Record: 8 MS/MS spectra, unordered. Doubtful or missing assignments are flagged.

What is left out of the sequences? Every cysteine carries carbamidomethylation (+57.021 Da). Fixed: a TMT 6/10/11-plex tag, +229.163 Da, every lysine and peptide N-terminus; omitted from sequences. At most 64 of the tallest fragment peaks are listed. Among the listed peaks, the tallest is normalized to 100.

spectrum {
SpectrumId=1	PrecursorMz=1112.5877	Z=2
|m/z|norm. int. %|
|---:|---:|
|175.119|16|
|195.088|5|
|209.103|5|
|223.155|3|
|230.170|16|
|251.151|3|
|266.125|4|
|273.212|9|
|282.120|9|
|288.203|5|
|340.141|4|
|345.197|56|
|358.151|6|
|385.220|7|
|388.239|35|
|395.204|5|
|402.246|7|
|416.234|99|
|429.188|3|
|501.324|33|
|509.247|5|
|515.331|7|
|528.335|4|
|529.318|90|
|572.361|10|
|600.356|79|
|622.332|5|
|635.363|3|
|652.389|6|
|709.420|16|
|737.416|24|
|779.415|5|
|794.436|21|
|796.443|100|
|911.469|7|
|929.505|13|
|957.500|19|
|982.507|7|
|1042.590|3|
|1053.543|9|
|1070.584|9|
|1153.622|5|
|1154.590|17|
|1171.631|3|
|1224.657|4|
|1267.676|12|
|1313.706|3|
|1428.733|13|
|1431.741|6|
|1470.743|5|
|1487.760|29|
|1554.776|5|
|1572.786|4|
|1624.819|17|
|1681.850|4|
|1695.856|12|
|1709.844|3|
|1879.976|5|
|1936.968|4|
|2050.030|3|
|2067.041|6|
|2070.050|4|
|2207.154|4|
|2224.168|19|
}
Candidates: no peptide assigned

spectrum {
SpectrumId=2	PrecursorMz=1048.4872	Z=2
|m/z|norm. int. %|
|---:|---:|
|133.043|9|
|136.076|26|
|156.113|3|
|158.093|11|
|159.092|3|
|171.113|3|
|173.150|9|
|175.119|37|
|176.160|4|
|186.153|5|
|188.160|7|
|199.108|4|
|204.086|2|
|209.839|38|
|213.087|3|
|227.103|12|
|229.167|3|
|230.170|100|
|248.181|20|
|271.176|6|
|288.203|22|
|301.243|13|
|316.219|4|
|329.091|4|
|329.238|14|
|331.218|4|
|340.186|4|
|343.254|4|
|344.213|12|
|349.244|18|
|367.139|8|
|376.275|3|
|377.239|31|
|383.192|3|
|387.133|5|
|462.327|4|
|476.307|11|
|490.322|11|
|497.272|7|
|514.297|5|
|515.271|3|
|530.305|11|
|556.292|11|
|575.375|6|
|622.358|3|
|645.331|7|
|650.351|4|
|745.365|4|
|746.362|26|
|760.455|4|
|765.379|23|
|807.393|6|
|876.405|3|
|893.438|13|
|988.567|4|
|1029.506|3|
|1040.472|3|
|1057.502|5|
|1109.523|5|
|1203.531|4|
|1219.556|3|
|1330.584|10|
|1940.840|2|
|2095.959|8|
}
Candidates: {"FLCDQYYMACPELR selected as M+1": "99%"}
Modifications: only the fixed ones; Elemental formula: C90[13C]4H140N21[15N]O26S3; Bond coverage: 10 of 13; Order taken from the database: A9-C10, P11-E12
Interpreted peaks: 133.043 C(cam) immonium, 136.076 Y immonium, 158.093 y1-NH3, 175.119 y1, 230.170 cleaved tag, 271.176 y2-NH3, 288.203 y2, 340.186 PEL internal, 349.244 a1, 377.239 b1, 387.133 CPE internal, 462.327 a2, 490.322 b2, 497.272 y4-NH3, 514.297 y4, 622.358 a3, 650.351 b3, 745.365 y6, 746.362 y6 13C, 765.379 b4, 876.405 y7, 893.438 b5, 1219.556 b7, 1330.584 y10

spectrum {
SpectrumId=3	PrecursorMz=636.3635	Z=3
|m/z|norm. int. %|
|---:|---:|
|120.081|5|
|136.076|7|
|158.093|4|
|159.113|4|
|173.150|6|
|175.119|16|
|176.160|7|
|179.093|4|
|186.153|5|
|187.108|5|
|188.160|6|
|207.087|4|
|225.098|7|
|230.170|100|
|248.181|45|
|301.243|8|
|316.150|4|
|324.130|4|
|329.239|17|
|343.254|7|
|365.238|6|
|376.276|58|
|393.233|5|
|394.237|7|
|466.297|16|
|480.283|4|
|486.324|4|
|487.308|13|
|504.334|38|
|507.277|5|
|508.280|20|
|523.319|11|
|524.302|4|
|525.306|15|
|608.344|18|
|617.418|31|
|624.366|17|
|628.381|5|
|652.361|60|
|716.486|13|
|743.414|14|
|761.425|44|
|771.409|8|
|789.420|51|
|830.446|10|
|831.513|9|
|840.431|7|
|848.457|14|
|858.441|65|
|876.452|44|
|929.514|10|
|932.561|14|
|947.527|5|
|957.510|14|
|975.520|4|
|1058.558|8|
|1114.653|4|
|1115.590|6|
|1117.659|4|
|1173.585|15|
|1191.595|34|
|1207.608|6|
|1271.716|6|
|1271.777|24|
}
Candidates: {"VHGEHGIDDVIQK selected as M+2": "99%"}
Modifications: only the fixed ones; Elemental formula: C78[13C]8H139N21[15N]2O25; Bond coverage: 10 of 12; Order taken from the database: G6-D8
Interpreted peaks: 230.170 cleaved tag, 301.243 a1, 324.130 HGE internal, 329.239 b1, 376.276 y1, 466.297 b2, 486.324 y2-H2O, 487.308 y2-NH3, 504.334 y2, 523.319 b3, 617.418 y3, 624.366 a4, 652.361 b4, 716.486 y4, 761.425 a5, 771.409 b5-H2O, 789.420 b5, 831.513 y5, 929.514 y6-NH3

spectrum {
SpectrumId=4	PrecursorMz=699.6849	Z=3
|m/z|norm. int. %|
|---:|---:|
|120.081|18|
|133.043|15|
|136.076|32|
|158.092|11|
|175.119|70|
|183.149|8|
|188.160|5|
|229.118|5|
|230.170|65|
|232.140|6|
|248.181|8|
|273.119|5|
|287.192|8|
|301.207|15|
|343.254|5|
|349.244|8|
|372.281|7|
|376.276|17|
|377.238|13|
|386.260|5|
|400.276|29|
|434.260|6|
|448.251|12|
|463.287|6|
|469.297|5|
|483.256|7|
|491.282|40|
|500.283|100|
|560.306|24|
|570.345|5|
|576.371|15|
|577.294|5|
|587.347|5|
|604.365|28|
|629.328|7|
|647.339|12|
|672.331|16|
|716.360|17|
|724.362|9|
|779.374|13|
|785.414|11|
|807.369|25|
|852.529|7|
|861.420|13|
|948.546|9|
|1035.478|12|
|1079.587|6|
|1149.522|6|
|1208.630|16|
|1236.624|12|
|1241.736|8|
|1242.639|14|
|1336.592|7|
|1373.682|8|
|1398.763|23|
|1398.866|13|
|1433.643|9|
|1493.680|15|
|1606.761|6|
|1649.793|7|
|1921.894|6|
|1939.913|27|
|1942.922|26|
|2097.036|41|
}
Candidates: {"FNLPPGVMEHFETATR + a sodium ion in place of a proton (+21.982 Da) (site open)": "90%"}
Interpreted peaks: 120.081 F immonium, 158.092 y1-NH3, 175.119 y1, 230.170 cleaved tag, 349.244 a1, 377.238 b1, 448.251 y4, 463.287 a2, 491.282 b2, 576.371 a3, 577.294 y5, 604.365 b3, 724.362 y6, 861.420 y7, 1208.630 a9, 1236.624 b9, 1373.682 b10, 1493.680 y13, 1606.761 y14, 1649.793 b12, 2097.036 prec

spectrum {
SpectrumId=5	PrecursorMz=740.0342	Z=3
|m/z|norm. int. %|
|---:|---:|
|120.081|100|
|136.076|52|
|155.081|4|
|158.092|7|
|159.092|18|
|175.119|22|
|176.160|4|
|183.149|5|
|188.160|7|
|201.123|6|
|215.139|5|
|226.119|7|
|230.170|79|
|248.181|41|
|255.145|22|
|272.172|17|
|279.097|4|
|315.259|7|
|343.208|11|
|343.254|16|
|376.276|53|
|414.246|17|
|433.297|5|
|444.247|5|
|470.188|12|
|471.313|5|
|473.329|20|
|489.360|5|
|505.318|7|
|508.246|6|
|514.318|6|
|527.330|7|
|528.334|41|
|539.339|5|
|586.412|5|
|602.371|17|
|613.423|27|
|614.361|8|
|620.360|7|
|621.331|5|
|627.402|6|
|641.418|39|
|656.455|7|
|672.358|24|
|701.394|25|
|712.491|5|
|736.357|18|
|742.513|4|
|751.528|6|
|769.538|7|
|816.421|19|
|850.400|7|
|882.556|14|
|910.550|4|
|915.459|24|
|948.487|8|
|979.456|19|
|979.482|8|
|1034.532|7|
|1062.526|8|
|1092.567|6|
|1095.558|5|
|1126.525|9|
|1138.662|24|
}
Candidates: {"M[+15.9949]MIDWGFLYDSSLAAPR": "55%", "MM[+15.9949]IDWGFLYDSSLAAPR": "45%"}
Interpreted peaks for the first candidate: 120.081 F immonium, 136.076 Y immonium, 158.092 y1-NH3, 159.092 W immonium, 175.119 y1, 230.170 cleaved tag, 255.145 y2-NH3, 272.172 y2, 343.208 y3, 414.246 y4, 444.247 b2-CH4SO, 508.246 b2, 527.330 y5, 614.361 y6, 621.331 b3, 672.358 b4-CH4SO, 701.394 y7, 736.357 b4, 816.421 y8, 915.459 b6-CH4SO, 979.456 b6, 979.482 y9, 1062.526 b7-CH4SO, 1092.567 y10, 1126.525 b7

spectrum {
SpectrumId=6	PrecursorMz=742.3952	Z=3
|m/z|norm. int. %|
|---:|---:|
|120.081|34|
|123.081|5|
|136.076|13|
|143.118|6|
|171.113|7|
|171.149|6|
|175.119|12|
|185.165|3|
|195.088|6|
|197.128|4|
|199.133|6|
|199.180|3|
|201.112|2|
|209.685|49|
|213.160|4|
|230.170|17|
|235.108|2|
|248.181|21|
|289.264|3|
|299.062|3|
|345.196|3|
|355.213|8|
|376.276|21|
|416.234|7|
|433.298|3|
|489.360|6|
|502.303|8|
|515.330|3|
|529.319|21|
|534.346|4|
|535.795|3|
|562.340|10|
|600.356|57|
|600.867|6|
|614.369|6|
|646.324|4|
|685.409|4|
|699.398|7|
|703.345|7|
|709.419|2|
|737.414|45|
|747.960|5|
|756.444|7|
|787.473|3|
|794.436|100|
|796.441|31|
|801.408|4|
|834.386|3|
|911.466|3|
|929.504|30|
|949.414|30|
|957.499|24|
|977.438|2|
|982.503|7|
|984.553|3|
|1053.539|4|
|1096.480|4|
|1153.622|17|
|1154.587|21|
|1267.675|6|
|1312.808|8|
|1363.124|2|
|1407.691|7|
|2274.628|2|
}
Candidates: not identified

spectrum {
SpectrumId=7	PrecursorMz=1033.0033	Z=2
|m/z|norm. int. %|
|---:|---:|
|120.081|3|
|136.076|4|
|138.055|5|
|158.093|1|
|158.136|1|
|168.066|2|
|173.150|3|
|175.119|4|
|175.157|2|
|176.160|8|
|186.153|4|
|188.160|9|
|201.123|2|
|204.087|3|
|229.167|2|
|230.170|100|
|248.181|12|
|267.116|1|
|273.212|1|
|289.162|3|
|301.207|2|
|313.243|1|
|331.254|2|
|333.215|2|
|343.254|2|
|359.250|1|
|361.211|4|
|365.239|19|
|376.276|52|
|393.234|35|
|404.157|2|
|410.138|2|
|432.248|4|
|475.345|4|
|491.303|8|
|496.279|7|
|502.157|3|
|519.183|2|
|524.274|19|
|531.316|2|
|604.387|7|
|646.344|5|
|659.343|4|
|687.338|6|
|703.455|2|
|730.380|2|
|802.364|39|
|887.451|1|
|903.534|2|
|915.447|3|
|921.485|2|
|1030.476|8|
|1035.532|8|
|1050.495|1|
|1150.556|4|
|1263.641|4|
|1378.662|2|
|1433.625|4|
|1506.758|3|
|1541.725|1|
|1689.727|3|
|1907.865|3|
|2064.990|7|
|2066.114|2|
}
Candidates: {"YMYDIDNN[-17.0265]GYLDK": "50%", "YMYDIDN[-17.0265]NGYLDK": "20%"}
Interpreted peaks for the first candidate: 136.076 Y immonium, 230.170 cleaved tag, 359.250 y1-NH3, 365.239 a1, 376.276 y1, 393.234 b1, 410.138 MYD internal, 491.303 y2, 496.279 a2, 524.274 b2, 604.387 y3, 659.343 a3, 687.338 b3, 802.364 b4, 887.451 a5, 915.447 b5, 921.485 y6, 1030.476 b6, 1035.532 y7, 1150.556 y8, 1263.641 y9, 1378.662 y10, 1541.725 y11, 1689.727 b12, 2064.990 prec

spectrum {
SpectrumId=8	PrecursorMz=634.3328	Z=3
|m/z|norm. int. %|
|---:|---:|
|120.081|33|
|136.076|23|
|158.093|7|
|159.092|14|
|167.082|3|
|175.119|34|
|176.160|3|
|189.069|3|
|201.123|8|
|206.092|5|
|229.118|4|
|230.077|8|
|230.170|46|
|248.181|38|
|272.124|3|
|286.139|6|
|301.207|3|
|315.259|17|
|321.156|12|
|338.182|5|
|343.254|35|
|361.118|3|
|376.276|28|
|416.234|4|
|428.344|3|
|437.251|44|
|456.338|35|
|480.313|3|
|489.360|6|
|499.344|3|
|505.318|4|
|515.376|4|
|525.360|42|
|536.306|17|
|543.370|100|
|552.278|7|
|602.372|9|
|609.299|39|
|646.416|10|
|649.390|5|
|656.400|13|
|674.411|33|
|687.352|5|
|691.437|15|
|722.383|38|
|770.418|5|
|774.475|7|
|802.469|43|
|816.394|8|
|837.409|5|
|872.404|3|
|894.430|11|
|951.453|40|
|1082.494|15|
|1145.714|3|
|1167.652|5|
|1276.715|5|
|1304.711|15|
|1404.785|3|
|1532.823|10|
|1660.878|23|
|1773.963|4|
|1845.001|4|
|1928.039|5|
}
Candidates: {"IISMQMGGDLGEVYR selected as M+3": "99%"}
Modifications: only the fixed ones; Elemental formula: C79[13C]4H137N20[15N]O25S2; Bond coverage: 8 of 14; Order taken from the database: M6-E12
Interpreted peaks: 136.076 Y immonium, 158.093 y1-NH3, 175.119 y1, 189.069 MG internal, 201.123 IS internal, 229.118 DL internal, 230.077 GGD internal, 230.170 cleaved tag, 286.139 GDL internal, 315.259 a1, 321.156 y2-NH3, 338.182 y2, 343.254 b1, 361.118 MGGD internal, 428.344 a2, 437.251 y3, 456.338 b2, 515.376 a3, 525.360 b3-H2O, 543.370 b3, 646.416 a4, 656.400 b4-H2O, 674.411 b4, 774.475 a5, 802.469 b5

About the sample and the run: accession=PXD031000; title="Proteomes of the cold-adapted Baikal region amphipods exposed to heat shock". enzyme=trypsin. The instrument used was Q Exactive. Peaks come from MaxQuant's processed lists, in which most multiply charged fragments are given as 1+.